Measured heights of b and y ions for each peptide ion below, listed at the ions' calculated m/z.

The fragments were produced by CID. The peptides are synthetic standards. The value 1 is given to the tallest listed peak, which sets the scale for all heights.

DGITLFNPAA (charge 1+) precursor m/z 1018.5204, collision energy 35
372.19:0.246 [y4]
387.19:0.035 [b4]
500.27:0.123 [b5]
519.26:0.123 [y5]
632.34:0.158 [y6]
647.34:0.421 [b6]
733.39:0.474 [y7]
761.38:1.000 [b7]
846.47:0.035 [y8]
858.44:0.175 [b8]
903.49:0.088 [y9]
929.47:0.825 [b9]

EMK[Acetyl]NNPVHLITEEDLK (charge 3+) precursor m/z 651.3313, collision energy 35
260.20:0.080 [y2]
261.09:0.030 [b2]
367.68:0.050 [y6 2+]
375.22:0.020 [y3]
431.20:0.020 [b3]
496.73:0.020 [b8 2+]
504.27:0.060 [y4]
545.24:0.140 [b4]
549.30:0.210 [y9 2+]
553.28:0.050 [b9 2+]
598.83:0.090 [y10 2+]
609.82:0.070 [b10 2+]
633.31:0.210 [y5]
704.38:0.120 [y12 2+]
724.86:0.010 [b12 2+]
734.36:1.000 [y6]
761.40:0.750 [y13 2+]
789.39:0.010 [b13 2+]
846.90:0.220 [b14 2+]
847.44:0.180 [y7]
855.40:0.010 [b7]
903.44:0.010 [b15 2+]
911.97:0.030 [y15 2+]
960.52:0.060 [y8]
1097.58:0.040 [y9]

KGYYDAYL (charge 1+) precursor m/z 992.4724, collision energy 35
349.19:0.040 [b3]
481.23:0.020 [y4]
512.25:0.120 [b4]
627.28:0.340 [b5]
644.29:0.050 [y5]
698.31:0.390 [b6]
861.38:1.000 [b7]
864.38:0.010 [y7]

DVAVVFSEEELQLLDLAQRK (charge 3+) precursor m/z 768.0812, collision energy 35
286.14:0.090 [b3]
385.21:0.120 [b4]
484.28:0.070 [b5]
631.34:0.040 [b6]
663.89:0.010 [y11 2+]
718.38:0.020 [b7]
728.41:0.020 [y12 2+]
792.93:0.070 [y13 2+]
836.45:0.250 [y14 2+]
909.98:0.740 [y15 2+]
959.52:1.000 [y16 2+]
1009.05:0.260 [y17 2+]
1044.57:0.420 [y18 2+]

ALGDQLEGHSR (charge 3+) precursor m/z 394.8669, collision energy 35
185.13:0.080 [b2]
413.71:0.020 [y7 2+]
471.23:0.020 [y8 2+]
499.74:1.000 [y9 2+]
556.28:0.020 [y10 2+]

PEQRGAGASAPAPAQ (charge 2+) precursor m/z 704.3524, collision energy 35
218.11:0.020 [y2]
315.17:0.500 [y3]
355.16:0.010 [b3]
386.20:0.020 [y4]
483.26:0.430 [y5]
511.26:0.050 [b4]
511.75:0.020 [b11 2+]
547.27:0.060 [b12 2+]
554.29:0.130 [y6]
591.30:0.030 [y13 2+]
595.80:0.060 [b13 2+]
631.32:0.310 [b14 2+]
639.32:0.080 [b6]
641.33:0.060 [y7]
655.83:0.030 [y14 2+]
696.34:0.150 [b7]
767.38:0.140 [b8]
769.38:0.050 [y9]
854.41:0.130 [b9]
897.44:0.030 [y11]
925.45:0.760 [b10]
1022.50:0.030 [b11]
1053.54:0.010 [y12]
1093.54:1.000 [b12]
1181.60:0.010 [y13]
1261.63:0.050 [b14]

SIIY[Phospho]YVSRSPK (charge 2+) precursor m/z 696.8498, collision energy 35
201.12:0.030 [b2]
244.17:0.160 [y2]
314.21:0.060 [b3]
331.20:0.270 [y3]
487.30:0.180 [y4]
531.75:0.060 [b8 2+]
540.25:0.210 [y8 2+]
557.24:0.230 [b4]
574.33:0.430 [y5]
575.27:0.080 [b9 2+]
596.79:1.000 [y9 2+]
623.80:0.010 [b10 2+]
653.33:0.080 [y10 2+]
673.40:0.250 [y6]
720.30:0.090 [b5]
819.37:0.120 [b6]
836.46:0.400 [y7]
906.40:0.020 [b7]
1062.50:0.550 [b8]
1079.49:0.320 [y8]
1149.53:0.210 [b9]
1192.58:0.170 [y9]
1246.59:0.020 [b10]

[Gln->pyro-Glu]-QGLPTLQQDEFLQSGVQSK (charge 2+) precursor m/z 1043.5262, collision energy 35
362.20:0.050 [y3]
461.27:0.020 [y4]
480.25:0.040 [b5]
518.29:0.070 [y5]
593.33:0.040 [b6]
605.33:0.240 [y6]
683.34:0.030 [y12 2+]
721.39:0.030 [b7]
733.38:0.160 [y7]
803.91:0.020 [y14 2+]
846.47:0.150 [y8]
849.45:0.050 [b8]
902.96:1.000 [y16 2+]
959.50:0.080 [y17 2+]
964.47:0.020 [b9]
993.54:0.130 [y9]
1093.52:0.060 [b10]
1122.58:0.050 [y10]
1237.61:0.090 [y11]
1240.58:0.110 [b11]
1353.67:0.120 [b12]
1365.66:0.120 [y12]
1481.73:0.030 [b13]
1493.72:0.130 [y13]
1568.76:0.050 [b14]
1606.81:0.030 [y14]
1707.85:0.010 [y15]
1724.85:0.060 [b16]

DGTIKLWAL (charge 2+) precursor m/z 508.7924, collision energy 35
173.06:0.020 [b2]
203.14:0.210 [y2]
258.14:0.030 [b5 2+]
274.10:0.170 [b3]
372.24:0.020 [y6 2+]
387.19:0.170 [b4]
389.22:0.130 [y3]
407.73:0.040 [b7 2+]
422.77:0.150 [y7 2+]
443.25:0.990 [b8 2+]
451.28:0.150 [y8 2+]
502.30:0.040 [y4]
515.28:0.020 [b5]
628.37:0.130 [b6]
630.40:0.370 [y5]
743.48:0.280 [y6]
814.45:0.430 [b7]
844.53:0.020 [y7]
885.48:1.000 [b8]